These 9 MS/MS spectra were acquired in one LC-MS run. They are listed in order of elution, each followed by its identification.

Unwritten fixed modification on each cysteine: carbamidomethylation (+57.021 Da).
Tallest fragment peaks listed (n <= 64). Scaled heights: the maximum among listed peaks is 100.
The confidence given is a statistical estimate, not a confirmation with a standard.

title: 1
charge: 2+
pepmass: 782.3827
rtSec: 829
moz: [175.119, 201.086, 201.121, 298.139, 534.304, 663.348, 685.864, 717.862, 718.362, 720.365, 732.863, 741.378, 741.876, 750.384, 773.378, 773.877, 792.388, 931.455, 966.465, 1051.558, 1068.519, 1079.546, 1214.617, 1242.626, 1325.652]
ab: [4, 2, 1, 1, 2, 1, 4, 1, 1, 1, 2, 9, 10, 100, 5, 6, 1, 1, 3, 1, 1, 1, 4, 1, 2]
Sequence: EVSVHREEIYM(ox)R
Assignment confidence: 0.90
Close rivals: -
Monoisotopic mass: 1562.7511 Da
Explained intensity: 81%
Observed mass: 1562.751 Da
Explained peaks: prec-CH4SO^2 at 750.384, prec-NH3^2 at 773.877, prec-H2O^2 at 773.378, y1 at 175.119, y11-CH4SO^2 at 685.864, b8 at 966.465, y4-CH4SO at 534.304, b11-CH4SO at 1325.652, y11^2 13C at 718.362, y11^2 at 717.862, y6-CH4SO at 792.388, b9 at 1079.546, a2 at 201.121, y5-CH4SO at 663.348, a9 at 1051.558, b3-H2O at 298.139

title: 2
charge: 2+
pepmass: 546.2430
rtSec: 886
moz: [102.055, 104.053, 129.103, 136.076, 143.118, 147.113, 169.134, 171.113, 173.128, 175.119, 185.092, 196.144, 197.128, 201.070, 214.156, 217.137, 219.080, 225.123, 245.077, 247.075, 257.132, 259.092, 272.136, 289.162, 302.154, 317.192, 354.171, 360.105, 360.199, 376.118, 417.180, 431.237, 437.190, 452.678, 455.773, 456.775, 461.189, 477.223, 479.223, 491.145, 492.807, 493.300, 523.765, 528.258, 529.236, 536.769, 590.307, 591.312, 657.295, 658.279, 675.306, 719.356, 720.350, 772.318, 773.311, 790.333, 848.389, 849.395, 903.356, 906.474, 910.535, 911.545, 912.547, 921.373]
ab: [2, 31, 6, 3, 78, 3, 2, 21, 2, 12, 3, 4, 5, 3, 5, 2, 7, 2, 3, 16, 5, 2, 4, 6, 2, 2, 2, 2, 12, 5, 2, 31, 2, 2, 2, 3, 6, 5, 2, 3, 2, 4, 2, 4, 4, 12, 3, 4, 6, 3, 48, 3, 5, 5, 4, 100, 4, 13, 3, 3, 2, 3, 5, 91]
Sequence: GIMDEDAANR
Assignment confidence: 0.99
Close rivals: -
Monoisotopic mass: 1090.4713 Da
Explained intensity: 80%
Observed mass: 1090.471 Da
Explained peaks: y7 at 790.333, y8 at 921.373, a2 at 143.118, y6 at 675.306, y4 at 431.237, imm M at 104.053, b2 at 171.113, MD internal at 247.075, y3 at 360.199, y1 at 175.119, MD-CO internal at 219.080, y8^2 at 461.189, y6-H2O at 657.295, y2 at 289.162, y7-H2O at 772.318, MDE internal at 376.118, y5-H2O at 528.258, y7-NH3 at 773.311, y5-NH3 at 529.236, y2-NH3 at 272.136, y8-H2O at 903.356, MDED internal at 491.145, DE internal at 245.077, y6-NH3 at 658.279, imm E at 102.055, b3 at 302.154, DED internal at 360.105, b4 at 417.180, y8-NH3^2 at 452.678
Further peaks fit a co-eluting peptide: QIEEICAAR (2+), giving y3 at 317.192, y4 at 477.223, y5 at 590.307, y7 at 848.389

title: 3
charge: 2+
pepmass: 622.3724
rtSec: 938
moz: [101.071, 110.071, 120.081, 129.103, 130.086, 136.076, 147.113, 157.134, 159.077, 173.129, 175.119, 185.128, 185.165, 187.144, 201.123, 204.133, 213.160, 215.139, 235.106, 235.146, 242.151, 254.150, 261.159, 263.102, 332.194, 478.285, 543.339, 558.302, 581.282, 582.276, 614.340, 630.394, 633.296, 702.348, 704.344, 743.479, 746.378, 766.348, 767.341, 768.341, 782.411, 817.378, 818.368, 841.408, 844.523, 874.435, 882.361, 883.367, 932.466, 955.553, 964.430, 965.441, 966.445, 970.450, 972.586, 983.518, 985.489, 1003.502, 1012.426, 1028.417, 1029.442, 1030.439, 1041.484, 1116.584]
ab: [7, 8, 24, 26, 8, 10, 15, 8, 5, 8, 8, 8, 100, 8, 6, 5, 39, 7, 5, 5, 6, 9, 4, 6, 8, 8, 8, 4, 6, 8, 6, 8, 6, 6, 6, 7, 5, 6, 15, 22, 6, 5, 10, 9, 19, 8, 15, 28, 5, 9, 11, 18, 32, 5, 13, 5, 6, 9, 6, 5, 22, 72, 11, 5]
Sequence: ASLQTLNQLKK
Assignment confidence: 0.90
Close rivals: -
Monoisotopic mass: 1242.7296 Da
Explained intensity: 17%
Observed mass: 1242.730 Da
Explained peaks: y1-H2O at 129.103, y7 at 844.523, y1 at 147.113, y8 at 972.586, b3-H2O at 254.150, y8-NH3 at 955.553, y1-NH3 at 130.086, y9^2 at 543.339, y8-NH3^2 at 478.285, y5 at 630.394, imm Q at 101.071, y6 at 743.479, b2 at 159.077

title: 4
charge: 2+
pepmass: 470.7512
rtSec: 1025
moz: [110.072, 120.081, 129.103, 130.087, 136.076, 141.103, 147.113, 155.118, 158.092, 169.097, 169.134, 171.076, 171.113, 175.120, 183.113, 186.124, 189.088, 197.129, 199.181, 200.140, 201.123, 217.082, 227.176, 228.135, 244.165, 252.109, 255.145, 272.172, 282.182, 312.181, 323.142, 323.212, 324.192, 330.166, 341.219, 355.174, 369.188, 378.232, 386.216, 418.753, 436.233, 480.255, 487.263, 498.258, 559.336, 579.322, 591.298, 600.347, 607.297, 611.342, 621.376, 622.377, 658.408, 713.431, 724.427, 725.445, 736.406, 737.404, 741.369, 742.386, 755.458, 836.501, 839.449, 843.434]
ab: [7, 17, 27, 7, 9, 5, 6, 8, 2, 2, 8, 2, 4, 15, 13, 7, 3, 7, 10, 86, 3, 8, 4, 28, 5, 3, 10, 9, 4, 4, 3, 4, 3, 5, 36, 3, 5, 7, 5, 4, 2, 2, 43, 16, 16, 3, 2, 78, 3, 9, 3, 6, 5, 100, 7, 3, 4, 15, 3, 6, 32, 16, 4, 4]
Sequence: TDLIWHR
Assignment confidence: 0.90
Close rivals: -
Monoisotopic mass: 939.4926 Da
Explained intensity: 10%
Observed mass: 939.488 Da
Explained peaks: y3 at 498.258, y1 at 175.120, y4 at 611.342, b2 at 217.082, y5 at 724.427, imm H at 110.072, b3 at 330.166, y6 at 839.449, y2 at 312.181, a2 at 189.088, y1-NH3 at 158.092
Further peaks fit a co-eluting peptide: NLLITNPR (2+), giving b2 at 228.135, y2 at 272.172, b3 at 341.219, y3 at 386.216, y4 at 487.263, y5 at 600.347, y6 at 713.431

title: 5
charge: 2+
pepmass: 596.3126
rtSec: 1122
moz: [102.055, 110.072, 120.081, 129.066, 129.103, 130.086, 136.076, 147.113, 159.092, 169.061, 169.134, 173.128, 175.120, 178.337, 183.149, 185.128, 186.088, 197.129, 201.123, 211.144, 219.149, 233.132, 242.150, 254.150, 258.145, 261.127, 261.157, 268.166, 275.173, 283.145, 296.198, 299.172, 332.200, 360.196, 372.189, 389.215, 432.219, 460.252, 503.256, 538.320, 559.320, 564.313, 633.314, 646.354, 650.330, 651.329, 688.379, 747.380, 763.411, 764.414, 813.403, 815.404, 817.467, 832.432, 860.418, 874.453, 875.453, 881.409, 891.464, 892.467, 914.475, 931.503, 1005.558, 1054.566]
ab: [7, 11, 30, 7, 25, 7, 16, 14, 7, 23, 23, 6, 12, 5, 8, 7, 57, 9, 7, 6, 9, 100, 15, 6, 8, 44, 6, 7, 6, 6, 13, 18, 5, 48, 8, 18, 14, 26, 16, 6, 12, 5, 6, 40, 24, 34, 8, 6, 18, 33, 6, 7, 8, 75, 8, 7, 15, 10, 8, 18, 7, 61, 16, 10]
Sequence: M(ox)IVWSVANQK
Assignment confidence: 0.99
Close rivals: -
Monoisotopic mass: 1190.6118 Da
Explained intensity: 55%
Observed mass: 1190.611 Da
Explained peaks: a2 at 233.132, y7 at 832.432, y8 at 931.503, AN internal at 186.088, b3 at 360.196, b2 at 261.127, y6 at 646.354, y4 at 460.252, y1-H2O at 129.103, y3 at 389.215, y1 at 147.113, b3-CH4SO at 296.198, y5 at 559.320, b2-CH4SO at 197.129, y2-NH3 at 258.145, y3-NH3 at 372.189, y8-NH3 at 914.475, imm W at 159.092, y7-NH3 at 815.404, y1-NH3 at 130.086, y2 at 275.173, b5 at 633.314, prec-CH4SO^2 at 564.313, a3 at 332.200

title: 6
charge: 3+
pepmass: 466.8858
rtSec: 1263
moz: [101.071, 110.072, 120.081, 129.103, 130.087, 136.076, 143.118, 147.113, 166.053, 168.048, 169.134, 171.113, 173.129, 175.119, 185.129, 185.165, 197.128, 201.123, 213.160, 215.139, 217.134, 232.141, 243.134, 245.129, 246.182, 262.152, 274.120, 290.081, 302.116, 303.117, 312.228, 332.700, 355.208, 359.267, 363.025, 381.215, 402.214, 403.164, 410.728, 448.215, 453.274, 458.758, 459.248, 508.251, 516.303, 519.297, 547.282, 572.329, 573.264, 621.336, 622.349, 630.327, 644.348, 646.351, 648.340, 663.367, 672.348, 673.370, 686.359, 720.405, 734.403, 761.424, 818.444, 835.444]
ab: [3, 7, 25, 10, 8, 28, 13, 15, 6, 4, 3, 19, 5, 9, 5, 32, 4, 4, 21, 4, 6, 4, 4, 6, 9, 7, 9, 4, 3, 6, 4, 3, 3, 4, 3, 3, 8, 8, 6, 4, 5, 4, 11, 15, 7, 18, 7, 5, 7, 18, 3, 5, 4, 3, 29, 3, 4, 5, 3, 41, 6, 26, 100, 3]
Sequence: EGFYDNTLFHR
Assignment confidence: 0.90
Close rivals: -
Monoisotopic mass: 1397.6364 Da
Explained intensity: 14%
Observed mass: 1397.636 Da
Explained peaks: imm Y at 136.076, imm F at 120.081, y3 at 459.248, y1 at 175.119, imm H at 110.072, y4 at 572.329, y5 at 673.370

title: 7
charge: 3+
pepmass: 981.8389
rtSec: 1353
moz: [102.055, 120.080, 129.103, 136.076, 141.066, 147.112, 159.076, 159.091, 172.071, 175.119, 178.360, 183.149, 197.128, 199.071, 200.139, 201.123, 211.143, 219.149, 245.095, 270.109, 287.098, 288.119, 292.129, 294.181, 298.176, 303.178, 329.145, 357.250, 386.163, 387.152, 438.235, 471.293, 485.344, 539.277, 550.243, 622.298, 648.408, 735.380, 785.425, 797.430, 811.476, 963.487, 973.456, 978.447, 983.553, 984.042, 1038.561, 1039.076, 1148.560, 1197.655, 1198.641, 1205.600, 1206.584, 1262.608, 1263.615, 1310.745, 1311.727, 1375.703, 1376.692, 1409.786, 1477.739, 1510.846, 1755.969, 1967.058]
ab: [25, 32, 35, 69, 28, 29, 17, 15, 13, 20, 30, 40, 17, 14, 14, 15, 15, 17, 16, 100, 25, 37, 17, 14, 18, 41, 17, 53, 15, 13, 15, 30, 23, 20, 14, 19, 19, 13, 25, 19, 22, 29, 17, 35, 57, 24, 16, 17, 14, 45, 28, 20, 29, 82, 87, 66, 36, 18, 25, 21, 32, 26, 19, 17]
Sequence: ASEINGDYQPISSATVIDVTAYYKPIK
Assignment confidence: 0.99
Close rivals: -
Monoisotopic mass: 2942.4913 Da
Explained intensity: 43%
Observed mass: 2942.495 Da
Explained peaks: b3-H2O at 270.109, imm Y at 136.076, y11 at 1310.745, y8 at 983.553, y3 at 357.250, y10 at 1197.655, b3 at 288.119, y1-H2O at 129.103, y1 at 147.112, b2-H2O at 141.066, y13 at 1510.846, imm E at 102.055, NGD internal at 287.098, y4 at 485.344, y6 at 811.476, y12 at 1409.786, y16 at 1755.969, y5 at 648.408, PIS internal at 298.176, b2 at 159.076, y19-NH3^2 at 1039.076, y19-H2O^2 at 1038.561

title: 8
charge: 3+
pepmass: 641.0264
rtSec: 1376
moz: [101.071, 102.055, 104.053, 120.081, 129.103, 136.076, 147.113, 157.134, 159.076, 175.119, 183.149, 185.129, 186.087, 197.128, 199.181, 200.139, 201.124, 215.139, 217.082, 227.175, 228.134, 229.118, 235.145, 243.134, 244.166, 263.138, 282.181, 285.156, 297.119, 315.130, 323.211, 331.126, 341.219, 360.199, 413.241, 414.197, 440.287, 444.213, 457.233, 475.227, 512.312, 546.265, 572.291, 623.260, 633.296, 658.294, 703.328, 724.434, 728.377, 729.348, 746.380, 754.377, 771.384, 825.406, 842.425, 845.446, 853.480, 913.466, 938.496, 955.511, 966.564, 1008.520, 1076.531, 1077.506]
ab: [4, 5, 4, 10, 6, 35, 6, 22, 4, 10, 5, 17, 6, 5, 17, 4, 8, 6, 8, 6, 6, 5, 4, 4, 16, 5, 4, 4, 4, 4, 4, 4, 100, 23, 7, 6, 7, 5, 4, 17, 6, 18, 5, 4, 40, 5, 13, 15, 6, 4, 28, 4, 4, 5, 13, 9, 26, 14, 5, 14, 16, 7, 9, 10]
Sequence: ALLDVTDNIIEGQVVPPK
Assignment confidence: 0.99
Close rivals: -
Monoisotopic mass: 1920.0568 Da
Explained intensity: 46%
Observed mass: 1920.057 Da
Explained peaks: y3 at 341.219, y8 at 853.480, a2 at 157.134, b2 at 185.129, y2 at 244.166, y9 at 966.564, y7 at 724.434, b9 at 955.511, b8 at 842.425, y4 at 440.287, b4 at 413.241, y1 at 147.113, y1-H2O at 129.103, EGQV internal at 414.197, b5 at 512.312, b7 at 728.377, b8-NH3 at 825.406, TDNI internal at 444.213, imm E at 102.055, imm Q at 101.071, y3-H2O at 323.211, EGQ-H2O internal at 297.119, GQV internal at 285.156, TDN internal at 331.126, EGQ internal at 315.130
Further peaks fit a co-eluting peptide: ALMQQMPIYVLSANGQR (3+), giving y1 at 175.119, y3 at 360.199, b5 at 572.291, b6 at 703.328, b8 at 913.466, b9 at 1076.531

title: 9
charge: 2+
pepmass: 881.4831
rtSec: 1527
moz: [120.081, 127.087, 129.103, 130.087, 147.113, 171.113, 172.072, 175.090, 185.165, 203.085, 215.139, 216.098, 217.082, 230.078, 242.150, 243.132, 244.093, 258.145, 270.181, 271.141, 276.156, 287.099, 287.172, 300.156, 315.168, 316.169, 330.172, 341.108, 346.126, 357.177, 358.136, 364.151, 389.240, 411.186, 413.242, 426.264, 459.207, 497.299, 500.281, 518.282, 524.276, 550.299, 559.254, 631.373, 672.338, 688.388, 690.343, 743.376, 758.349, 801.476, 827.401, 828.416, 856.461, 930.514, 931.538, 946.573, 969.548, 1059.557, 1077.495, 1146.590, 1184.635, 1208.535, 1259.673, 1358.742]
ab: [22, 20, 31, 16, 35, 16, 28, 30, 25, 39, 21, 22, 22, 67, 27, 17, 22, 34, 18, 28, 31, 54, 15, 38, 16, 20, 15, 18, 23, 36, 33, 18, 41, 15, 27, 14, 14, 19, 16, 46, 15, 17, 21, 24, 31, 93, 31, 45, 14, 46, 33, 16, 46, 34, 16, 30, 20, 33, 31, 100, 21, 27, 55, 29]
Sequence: GNVIDM(ox)AVGIIIGAAFGK
Assignment confidence: 0.90
Close rivals: -
Monoisotopic mass: 1760.9495 Da
Explained intensity: 11%
Observed mass: 1760.952 Da
Explained peaks: y1 at 147.113, y1-H2O at 129.103, y10 at 946.573, b3 at 271.141, b2 at 172.072, imm F at 120.081, y6 at 550.299, y1-NH3 at 130.087
Further peaks fit a co-eluting peptide: AMLQDIAILTGGVVISEEIGLELEK (3+), giving b2 at 203.085, y2 at 276.156, b3 at 316.169, y3 at 389.240, y4 at 518.282, b5 at 559.254, b6 at 672.338, y6 at 688.388, b7 at 743.376, y7 at 801.476, b8 at 856.461, y8 at 930.514, b9 at 969.548, y9 at 1059.557, y10 at 1146.590, b12 at 1184.635, y11 at 1259.673, y12 at 1358.742

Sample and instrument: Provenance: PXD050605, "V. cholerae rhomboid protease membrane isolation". Species of origin: Vibrio cholerae O1 biovar El Tor str. N16961. Cells lysed by French Press, membranes pelleted by ultracentrifugation, SDS-PAGE gel cut into 10 bands, in-gel trypsin digestion, nanoLC-MS/MS on Orbitrap Fusion Lumos, data-dependent acquisition. Conditions of this sample: strain: N16961; material: membrane fraction; fraction: gel band 10. Digestion: trypsin. Spectra from Orbitrap Fusion Lumos.